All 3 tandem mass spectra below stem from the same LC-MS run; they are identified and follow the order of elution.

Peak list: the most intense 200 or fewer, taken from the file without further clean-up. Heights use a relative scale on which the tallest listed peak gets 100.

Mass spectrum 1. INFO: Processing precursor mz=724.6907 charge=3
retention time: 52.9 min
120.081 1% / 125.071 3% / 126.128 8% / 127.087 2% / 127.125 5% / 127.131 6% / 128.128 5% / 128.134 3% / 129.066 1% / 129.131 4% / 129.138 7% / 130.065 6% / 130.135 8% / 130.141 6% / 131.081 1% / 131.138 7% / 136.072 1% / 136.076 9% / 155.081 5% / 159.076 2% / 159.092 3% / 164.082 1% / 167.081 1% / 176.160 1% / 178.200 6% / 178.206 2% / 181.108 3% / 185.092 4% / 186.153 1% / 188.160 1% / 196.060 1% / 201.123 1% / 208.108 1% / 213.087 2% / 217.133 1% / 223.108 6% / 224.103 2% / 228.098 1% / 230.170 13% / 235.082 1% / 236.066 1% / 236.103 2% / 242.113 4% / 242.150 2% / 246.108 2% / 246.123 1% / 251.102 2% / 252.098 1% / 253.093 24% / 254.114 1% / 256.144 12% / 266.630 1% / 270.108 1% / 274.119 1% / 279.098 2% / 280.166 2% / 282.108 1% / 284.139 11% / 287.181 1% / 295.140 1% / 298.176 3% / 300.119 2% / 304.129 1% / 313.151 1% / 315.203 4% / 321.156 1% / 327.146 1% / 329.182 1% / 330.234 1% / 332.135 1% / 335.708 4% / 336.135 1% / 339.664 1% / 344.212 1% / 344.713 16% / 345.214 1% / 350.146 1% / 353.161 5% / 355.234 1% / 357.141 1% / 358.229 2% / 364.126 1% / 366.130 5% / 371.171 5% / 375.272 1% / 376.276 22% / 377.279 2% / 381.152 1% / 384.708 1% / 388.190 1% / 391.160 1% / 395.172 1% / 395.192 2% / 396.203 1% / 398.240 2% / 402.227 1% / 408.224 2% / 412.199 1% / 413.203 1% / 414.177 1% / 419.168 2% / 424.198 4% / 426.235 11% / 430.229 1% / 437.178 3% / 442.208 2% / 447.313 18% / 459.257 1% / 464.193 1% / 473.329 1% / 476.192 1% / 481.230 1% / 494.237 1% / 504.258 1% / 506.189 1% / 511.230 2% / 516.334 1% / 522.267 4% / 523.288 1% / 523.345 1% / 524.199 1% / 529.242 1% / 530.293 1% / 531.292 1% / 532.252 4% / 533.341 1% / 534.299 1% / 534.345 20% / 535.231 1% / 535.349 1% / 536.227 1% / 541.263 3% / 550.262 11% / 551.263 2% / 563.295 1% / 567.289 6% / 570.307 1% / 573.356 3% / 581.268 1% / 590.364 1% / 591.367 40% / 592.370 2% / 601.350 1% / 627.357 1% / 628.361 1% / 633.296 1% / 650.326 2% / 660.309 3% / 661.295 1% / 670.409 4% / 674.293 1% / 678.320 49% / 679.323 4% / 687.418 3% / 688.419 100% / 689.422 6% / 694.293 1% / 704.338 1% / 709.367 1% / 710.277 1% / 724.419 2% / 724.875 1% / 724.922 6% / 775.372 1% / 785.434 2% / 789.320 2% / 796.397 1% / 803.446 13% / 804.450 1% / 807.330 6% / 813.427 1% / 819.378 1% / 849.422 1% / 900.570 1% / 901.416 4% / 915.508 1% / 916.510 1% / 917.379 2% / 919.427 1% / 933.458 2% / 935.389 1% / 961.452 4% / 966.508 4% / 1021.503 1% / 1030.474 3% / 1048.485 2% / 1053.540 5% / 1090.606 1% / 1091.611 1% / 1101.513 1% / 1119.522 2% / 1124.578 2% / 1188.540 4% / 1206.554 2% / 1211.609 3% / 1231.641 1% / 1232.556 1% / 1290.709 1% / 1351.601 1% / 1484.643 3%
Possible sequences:
#1 HDPSLQPWSASYDPGSAK(+229.16)	0.99
Elemental formula: C94[13C]4H143N24[15N]O31; Share of listed intensity explained: 82%; Bond coverage: 16 of 17; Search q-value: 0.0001
Marked peaks: [(688.419, "y5"), (678.320, "b6"), (591.367, "y4"), (253.093, "b2"), (376.276, "y1"), (534.345, "y3"), (447.313, "y2"), (344.713, "y5(2+)"), (230.170, "tag ion"), (803.446, "y6"), (256.144, "internal PW-CO"), (426.235, "internal PSLQ"), (550.262, "b5"), (284.139, "internal PW"), (136.076, "Imm-Y"), (130.135, "reporter"), (126.128, "reporter"), (131.138, "reporter"), (129.138, "reporter"), (689.422, "y5 13C"), (127.131, "reporter"), (223.108, "internal SY-CO"), (130.141, "reporter"), (128.128, "reporter"), (155.081, "internal PG"), (127.125, "reporter"), (371.171, "internal PWS"), (1053.540, "y8"), (366.130, "internal SYD"), (353.161, "internal PWS-H2O"), (242.113, "internal PGS"), (532.252, "b5-H2O"), (185.092, "internal PS"), (670.409, "y5-H2O"), (335.708, "y5-H2O(2+)"), (129.131, "reporter"), (522.267, "a5"), (679.323, "b6 13C"), (966.508, "y7"), (1188.540, "b11-H2O"), (961.452, "b8"), (128.134, "reporter"), (573.356, "y4-H2O"), (1211.609, "y10"), (437.178, "b4"), (159.092, "Imm-W"), (660.309, "b6-H2O"), (1030.474, "b9-H2O"), (298.176, "internal PSL"), (1484.643, "b13"), (650.326, "a6"), (419.168, "b4-H2O"), (159.076, "internal SA"), (242.150, "internal LQ"), (933.458, "a8"), (280.166, "internal PSL-H2O"), (251.102, "internal SY"), (1124.578, "y9"), (279.098, "internal YD"), (127.087, "internal PG-CO"), (224.103, "internal PGS-H2O"), (213.087, "internal DP"), (592.370, "y4 13C"), (442.208, "internal PWSA"), (1048.485, "b9"), (551.263, "b5 13C"), (300.119, "internal DPS"), (1119.522, "b10"), (785.434, "y6-H2O"), (246.108, "internal SAS"), (1206.554, "b11"), (377.279, "y1 13C"), (270.108, "internal DPG"), (535.349, "y3 13C"), (775.372, "b7"), (282.108, "internal DPS-H2O"), (516.334, "y3-H2O"), (529.242, "internal PWSAS"), (131.081, "internal SA-CO"), (661.295, "b6-NH3"), (235.082, "b2-H2O"), (332.135, "b3-H2O"), (313.151, "internal PGSA"), (167.081, "internal PS-H2O"), (402.227, "y6(2+)"), (1101.513, "b10-H2O"), (523.288, "internal PSLQP"), (266.630, "b5-H2O(2+)"), (228.098, "internal SAS-H2O"), (339.664, "b6(2+)"), (413.203, "internal DPSL"), (388.190, "b7(2+)"), (274.119, "internal WS"), (357.141, "internal DPGS"), (345.214, "y5(2+) 13C"), (804.450, "y6 13C"), (350.146, "b3"), (709.367, "internal PSLQPW"), (246.123, "internal WS-CO"), (412.199, "internal QPW"), (481.230, "b8(2+)"), (201.123, "internal SL"), (329.182, "internal SLQ"), (1351.601, "b12-H2O"), (287.181, "y4-H2O(2+)")]

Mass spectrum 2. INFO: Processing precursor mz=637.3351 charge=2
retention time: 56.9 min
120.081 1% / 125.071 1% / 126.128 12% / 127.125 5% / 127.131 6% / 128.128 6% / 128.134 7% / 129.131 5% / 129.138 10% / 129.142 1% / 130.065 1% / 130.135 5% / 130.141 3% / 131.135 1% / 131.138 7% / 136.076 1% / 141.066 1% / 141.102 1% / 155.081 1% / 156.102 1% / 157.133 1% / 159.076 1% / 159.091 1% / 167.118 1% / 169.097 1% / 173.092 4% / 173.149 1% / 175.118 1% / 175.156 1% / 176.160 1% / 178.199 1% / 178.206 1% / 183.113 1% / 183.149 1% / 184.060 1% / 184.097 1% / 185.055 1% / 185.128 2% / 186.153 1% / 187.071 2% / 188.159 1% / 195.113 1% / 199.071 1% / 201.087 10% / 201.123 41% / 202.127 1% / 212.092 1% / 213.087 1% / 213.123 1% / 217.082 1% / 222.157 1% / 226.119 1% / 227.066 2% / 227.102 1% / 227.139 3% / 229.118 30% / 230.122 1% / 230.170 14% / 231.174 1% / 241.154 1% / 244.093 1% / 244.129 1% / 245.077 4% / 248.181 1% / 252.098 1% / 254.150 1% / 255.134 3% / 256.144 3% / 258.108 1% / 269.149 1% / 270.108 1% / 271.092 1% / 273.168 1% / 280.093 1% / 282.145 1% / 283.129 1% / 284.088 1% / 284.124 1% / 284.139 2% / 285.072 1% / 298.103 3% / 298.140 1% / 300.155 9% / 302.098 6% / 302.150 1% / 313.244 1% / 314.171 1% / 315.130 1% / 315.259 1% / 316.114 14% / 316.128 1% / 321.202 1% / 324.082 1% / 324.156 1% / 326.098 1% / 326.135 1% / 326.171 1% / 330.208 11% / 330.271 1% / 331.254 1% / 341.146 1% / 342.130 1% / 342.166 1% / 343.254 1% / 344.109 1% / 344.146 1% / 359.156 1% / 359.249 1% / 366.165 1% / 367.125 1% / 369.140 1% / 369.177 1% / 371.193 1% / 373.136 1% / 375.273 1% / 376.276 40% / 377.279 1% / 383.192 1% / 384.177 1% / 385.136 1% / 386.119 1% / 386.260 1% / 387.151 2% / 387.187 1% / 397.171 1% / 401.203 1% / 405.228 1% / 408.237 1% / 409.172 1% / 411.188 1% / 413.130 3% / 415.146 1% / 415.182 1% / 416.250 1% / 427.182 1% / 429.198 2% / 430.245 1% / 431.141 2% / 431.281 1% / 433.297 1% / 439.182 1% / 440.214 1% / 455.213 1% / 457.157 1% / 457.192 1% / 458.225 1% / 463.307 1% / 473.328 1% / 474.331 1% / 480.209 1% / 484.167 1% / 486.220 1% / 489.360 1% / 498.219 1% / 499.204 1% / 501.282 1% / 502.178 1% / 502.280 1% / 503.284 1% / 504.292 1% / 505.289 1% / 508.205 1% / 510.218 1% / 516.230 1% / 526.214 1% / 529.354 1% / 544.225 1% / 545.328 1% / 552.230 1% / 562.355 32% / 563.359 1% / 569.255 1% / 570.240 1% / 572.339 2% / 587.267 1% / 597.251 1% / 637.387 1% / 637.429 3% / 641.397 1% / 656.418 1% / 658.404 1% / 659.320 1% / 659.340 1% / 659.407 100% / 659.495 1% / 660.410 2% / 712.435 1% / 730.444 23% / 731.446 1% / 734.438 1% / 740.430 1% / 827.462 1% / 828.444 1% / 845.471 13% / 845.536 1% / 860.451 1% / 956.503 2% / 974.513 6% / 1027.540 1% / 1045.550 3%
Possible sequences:
#1 DLAEDAPWK(+229.16)	0.99
Elemental formula: C55[13C]4H89N12[15N]O18; Share of listed intensity explained: 81%; Bond coverage: 7 of 8; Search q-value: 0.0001
Marked peaks: [(659.407, "y3"), (201.123, "a2"), (376.276, "y1"), (562.355, "y2"), (229.118, "b2"), (730.444, "y4"), (316.114, "internal AED"), (230.170, "tag ion"), (845.471, "y5"), (126.128, "reporter"), (129.138, "reporter"), (201.087, "internal AE"), (300.155, "b3"), (128.134, "reporter"), (131.138, "reporter"), (127.131, "reporter"), (128.128, "reporter"), (974.513, "y6"), (130.135, "reporter"), (129.131, "reporter"), (127.125, "reporter"), (173.092, "internal AE-CO"), (245.077, "internal ED"), (298.103, "internal AED-H2O"), (130.141, "reporter"), (256.144, "internal PW-CO"), (1045.550, "y7"), (429.198, "b4"), (956.503, "y6-H2O"), (185.128, "internal LA"), (227.066, "internal ED-H2O"), (284.139, "internal PW"), (660.410, "y3 13C"), (187.071, "internal DA"), (387.151, "internal AEDA"), (314.171, "internal LAE"), (141.102, "internal AP-CO"), (282.145, "b3-H2O"), (641.397, "y3-H2O"), (544.225, "b5"), (157.133, "internal LA-CO"), (526.214, "b5-H2O"), (827.462, "y5-H2O"), (545.328, "y2-NH3"), (159.091, "Imm-W"), (359.249, "y1-NH3"), (377.279, "y1 13C"), (712.435, "y4-H2O"), (159.076, "internal DA-CO"), (401.203, "a4"), (169.097, "internal AP"), (1027.540, "y7-H2O"), (217.082, "internal ED-CO"), (731.446, "y4 13C"), (411.188, "b4-H2O"), (516.230, "a5"), (202.127, "a2 13C"), (231.174, "tag ion 13C"), (828.444, "y5-NH3"), (129.142, "reporter"), (597.251, "b6-H2O"), (131.135, "reporter"), (284.124, "internal DAP"), (230.122, "b2 13C"), (563.359, "y2 13C")]

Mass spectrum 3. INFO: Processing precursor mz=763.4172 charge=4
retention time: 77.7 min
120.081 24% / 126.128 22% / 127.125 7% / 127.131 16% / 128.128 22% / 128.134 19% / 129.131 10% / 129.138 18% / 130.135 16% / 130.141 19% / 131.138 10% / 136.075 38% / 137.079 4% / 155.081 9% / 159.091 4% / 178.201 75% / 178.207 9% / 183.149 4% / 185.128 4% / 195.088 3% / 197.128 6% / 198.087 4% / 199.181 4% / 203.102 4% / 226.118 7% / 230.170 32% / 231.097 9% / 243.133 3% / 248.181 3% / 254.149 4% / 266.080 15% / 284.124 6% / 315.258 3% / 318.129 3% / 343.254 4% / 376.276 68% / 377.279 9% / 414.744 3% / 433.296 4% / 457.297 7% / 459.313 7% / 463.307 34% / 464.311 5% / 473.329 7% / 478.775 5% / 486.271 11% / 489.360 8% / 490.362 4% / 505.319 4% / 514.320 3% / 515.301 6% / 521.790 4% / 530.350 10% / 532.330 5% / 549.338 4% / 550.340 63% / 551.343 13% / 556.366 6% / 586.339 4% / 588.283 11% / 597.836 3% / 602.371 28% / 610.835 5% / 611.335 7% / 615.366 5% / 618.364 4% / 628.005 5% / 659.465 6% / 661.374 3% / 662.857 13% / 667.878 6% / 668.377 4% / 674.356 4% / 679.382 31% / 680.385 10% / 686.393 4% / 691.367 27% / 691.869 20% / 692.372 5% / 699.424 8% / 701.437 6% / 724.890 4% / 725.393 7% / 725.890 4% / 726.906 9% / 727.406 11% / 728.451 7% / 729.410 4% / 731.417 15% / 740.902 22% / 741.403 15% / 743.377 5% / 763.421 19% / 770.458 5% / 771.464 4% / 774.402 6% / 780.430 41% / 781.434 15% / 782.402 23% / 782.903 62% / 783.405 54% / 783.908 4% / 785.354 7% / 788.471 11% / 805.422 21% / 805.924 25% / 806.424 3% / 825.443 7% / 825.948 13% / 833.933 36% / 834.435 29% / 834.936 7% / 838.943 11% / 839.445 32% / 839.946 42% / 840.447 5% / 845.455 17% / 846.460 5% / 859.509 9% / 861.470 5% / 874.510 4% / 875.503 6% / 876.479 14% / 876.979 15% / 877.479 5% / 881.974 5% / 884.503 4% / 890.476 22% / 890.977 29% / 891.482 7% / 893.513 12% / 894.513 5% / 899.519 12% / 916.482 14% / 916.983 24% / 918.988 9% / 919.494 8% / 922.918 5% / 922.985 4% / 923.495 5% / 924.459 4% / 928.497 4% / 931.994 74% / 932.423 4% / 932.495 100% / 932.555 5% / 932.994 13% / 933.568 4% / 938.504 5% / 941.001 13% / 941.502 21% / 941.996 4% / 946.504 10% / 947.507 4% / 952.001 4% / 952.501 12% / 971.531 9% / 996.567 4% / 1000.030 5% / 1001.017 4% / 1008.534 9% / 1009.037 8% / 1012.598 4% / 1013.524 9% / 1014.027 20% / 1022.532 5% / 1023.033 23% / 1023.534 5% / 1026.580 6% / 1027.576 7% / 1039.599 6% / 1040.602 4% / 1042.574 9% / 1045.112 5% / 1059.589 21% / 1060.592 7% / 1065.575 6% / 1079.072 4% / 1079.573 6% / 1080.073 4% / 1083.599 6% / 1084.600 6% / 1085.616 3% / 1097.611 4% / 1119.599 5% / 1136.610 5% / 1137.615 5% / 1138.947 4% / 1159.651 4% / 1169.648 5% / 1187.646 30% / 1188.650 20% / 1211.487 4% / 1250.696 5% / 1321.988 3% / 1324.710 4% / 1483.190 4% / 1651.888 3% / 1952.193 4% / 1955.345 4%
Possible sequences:
#1 (+229.16)-LNVSSDTIQHGVEGLTYLLTESSK(+229.16) as its M+1 isotope	0.99
Elemental formula: C128[13C]8H223N31[15N]2O45; Share of listed intensity explained: 48%; Bond coverage: 21 of 23; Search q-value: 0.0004
Marked peaks: [(376.276, "y1"), (550.340, "y3"), (780.430, "y5"), (136.075, "Imm-Y"), (833.933, "b14(2+)"), (463.307, "y2"), (230.170, "tag ion"), (679.382, "y4"), (1187.646, "b9"), (890.977, "b15(2+) 13C"), (834.435, "b14(2+) 13C"), (691.367, "b11(2+)"), (805.924, "b13(2+) 13C"), (1023.033, "b17(2+) 13C"), (128.128, "reporter"), (126.128, "reporter"), (890.476, "b15(2+)"), (740.902, "b12(2+)"), (941.502, "b16(2+) 13C"), (805.422, "b13(2+)"), (1059.589, "b8"), (691.869, "b11(2+) 13C"), (1014.027, "b17-NH3(2+)"), (1188.650, "b9 13C"), (128.134, "reporter"), (130.141, "reporter"), (129.138, "reporter"), (845.455, "b6"), (127.131, "reporter"), (130.135, "reporter"), (741.403, "b12(2+) 13C"), (781.434, "y5 13C"), (876.479, "y6-NH3"), (941.001, "b16(2+)"), (662.857, "b10(2+)"), (551.343, "y3 13C"), (893.513, "y6"), (131.138, "reporter"), (946.504, "b7"), (129.131, "reporter"), (680.385, "y4 13C"), (231.097, "internal TE"), (377.279, "y1 13C"), (1013.524, "b17-H2O(2+)"), (457.297, "b2"), (834.936, "b14(2+) 13C2"), (127.125, "reporter"), (1060.592, "b8 13C"), (891.482, "b15(2+) 13C2"), (556.366, "b3"), (875.503, "y6-H2O"), (1079.573, "b18(2+) 13C"), (1023.534, "b17(2+) 13C2"), (1022.532, "b17(2+)"), (692.372, "b11(2+) 13C2"), (877.479, "y6-NH3 13C"), (464.311, "y2 13C"), (532.330, "y3-H2O"), (894.513, "y6 13C"), (846.460, "b6 13C"), (1159.651, "a9"), (1080.073, "b18(2+) 13C2"), (928.497, "b7-H2O"), (947.507, "b7 13C"), (1079.072, "b18(2+)"), (343.254, "b1"), (203.102, "internal TE-CO"), (1324.710, "b10"), (941.996, "b16(2+) 13C2"), (137.079, "Imm-Y 13C"), (195.088, "internal HG"), (806.424, "b13(2+) 13C2"), (661.374, "y4-H2O"), (1651.888, "y13-NH3"), (318.129, "internal TES"), (315.258, "a1")]

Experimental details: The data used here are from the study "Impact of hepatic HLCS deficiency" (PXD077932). Sample species: Mus musculus. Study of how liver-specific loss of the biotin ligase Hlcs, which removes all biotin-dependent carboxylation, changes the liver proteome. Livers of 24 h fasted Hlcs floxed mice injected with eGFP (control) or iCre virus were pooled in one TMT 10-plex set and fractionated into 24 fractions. The sample: run type: fraction series; material: liver; genotype: Hlcs floxed; time: 24 h fasted; tmt mix: eGFP-injected control and iCre-injected Hlcs liver knockout; fraction: 11. Proteins were digested with trypsin. Tandem mass spectra were obtained on Orbitrap Fusion Lumos by means of HCD fragmentation.